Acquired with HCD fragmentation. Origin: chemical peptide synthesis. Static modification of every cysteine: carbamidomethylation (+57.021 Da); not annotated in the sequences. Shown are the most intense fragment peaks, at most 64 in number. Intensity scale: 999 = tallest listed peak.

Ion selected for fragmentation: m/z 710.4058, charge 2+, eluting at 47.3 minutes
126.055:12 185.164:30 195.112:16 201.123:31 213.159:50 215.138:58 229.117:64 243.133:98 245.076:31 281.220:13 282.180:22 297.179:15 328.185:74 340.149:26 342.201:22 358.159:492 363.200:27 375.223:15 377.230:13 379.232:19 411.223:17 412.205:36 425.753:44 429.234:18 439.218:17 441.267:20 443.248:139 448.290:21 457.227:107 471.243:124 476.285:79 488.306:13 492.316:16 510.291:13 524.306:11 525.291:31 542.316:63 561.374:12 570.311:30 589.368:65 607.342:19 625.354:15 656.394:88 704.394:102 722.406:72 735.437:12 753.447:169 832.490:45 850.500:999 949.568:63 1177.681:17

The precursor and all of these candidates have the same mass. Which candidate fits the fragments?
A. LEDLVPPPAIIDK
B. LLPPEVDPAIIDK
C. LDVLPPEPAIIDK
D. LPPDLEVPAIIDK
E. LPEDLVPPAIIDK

The peptide is LEDLVPPPAIIDK (A). How many b and y ions match? 13 for A, 3 for B, 6 for C, 3 for D and 5 for E.

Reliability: 99%
Fragment matches: {"int LV-CO": 185.164, "int PP": 195.112, "int DL-CO": 201.123, "int LV": 213.159, "a2+": 215.138, "int DL": 229.117, "b2+": 243.133, "int ED": 245.076, "int PAI": 282.180, "int DLV": 328.185, "b3-H2O+": 340.149, "int IID": 342.201, "b3+": 358.159, "int PPPA": 363.200, "y3+": 375.223, "y7++": 377.230, "int PPAI": 379.232, "y8++": 425.753, "a4+": 443.248, "int EDLV": 457.227, "b4+": 471.243, "int PPPAI": 476.285, "y4+": 488.306, "int PPAII": 492.316, "int PAIID": 510.291, "y5-NH3+": 542.316, "b5+": 570.311, "int PPPAII": 589.368, "int PPAIID": 607.342, "y6+": 656.394, "y7-H2O+": 735.437, "y7+": 753.447, "y8-H2O+": 832.490, "y8+": 850.500, "y9+": 949.568, "y11+": 1177.681}